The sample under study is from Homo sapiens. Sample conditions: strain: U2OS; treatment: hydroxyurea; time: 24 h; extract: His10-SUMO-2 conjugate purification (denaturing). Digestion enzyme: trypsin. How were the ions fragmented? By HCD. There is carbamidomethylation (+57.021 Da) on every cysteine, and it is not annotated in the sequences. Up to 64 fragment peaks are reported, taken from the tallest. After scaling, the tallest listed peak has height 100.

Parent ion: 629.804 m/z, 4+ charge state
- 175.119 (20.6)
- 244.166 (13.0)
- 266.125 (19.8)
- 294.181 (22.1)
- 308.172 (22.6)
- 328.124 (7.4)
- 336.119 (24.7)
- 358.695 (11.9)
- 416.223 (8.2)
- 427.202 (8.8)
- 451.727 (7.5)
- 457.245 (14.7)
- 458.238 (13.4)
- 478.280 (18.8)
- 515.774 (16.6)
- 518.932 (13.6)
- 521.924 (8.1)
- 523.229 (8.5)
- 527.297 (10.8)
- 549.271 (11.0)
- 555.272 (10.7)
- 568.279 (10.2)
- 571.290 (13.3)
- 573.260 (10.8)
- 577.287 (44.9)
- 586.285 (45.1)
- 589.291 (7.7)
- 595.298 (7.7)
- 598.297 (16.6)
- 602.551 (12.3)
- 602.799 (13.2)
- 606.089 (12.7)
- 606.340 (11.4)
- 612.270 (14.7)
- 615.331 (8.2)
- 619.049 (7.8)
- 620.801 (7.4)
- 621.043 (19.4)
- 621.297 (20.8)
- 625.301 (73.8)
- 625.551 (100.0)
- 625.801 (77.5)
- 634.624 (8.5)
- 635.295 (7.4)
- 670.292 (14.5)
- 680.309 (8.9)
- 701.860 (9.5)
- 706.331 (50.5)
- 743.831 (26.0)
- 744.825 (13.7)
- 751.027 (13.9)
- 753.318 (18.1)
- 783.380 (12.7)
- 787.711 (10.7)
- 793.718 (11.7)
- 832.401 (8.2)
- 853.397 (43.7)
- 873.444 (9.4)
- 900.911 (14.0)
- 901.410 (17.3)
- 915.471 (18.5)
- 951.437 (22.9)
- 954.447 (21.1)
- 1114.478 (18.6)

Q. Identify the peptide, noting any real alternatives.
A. HQLVHTGEKPFQCTFEGCGKR (0.99)

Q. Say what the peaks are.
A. 175.119 is y1 | 577.287 is y5 | 706.331 is y6 | 853.397 is y7 | 427.202 is y7(2+) | 954.447 is y8 | 1114.478 is y9 | 743.831 is y12(2+) | 900.911 is y15(2+) | 951.437 is y16(2+) | 634.624 is y16(3+) | 680.309 is y17(3+) | 751.027 is y19(3+) | 793.718 is y20(3+) | 266.125 is b2 | 478.280 is b4 | 615.331 is b5 | 308.172 is b5(2+) | 358.695 is b6(2+) | 451.727 is b8(2+) | 515.774 is b9(2+) | 701.860 is b12(2+) | 832.401 is b14(2+) | 555.272 is b14(3+) | 625.301 is precursor-H2O(4+) | 625.551 is precursor-NH3(4+) | 625.801 is precursor-NH3(4+) iso1 | 901.410 is y15(2+) iso1

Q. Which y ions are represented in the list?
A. y1, y5, y6, y7, y8, y9, y12, y15, y16, y17, y19 and y20.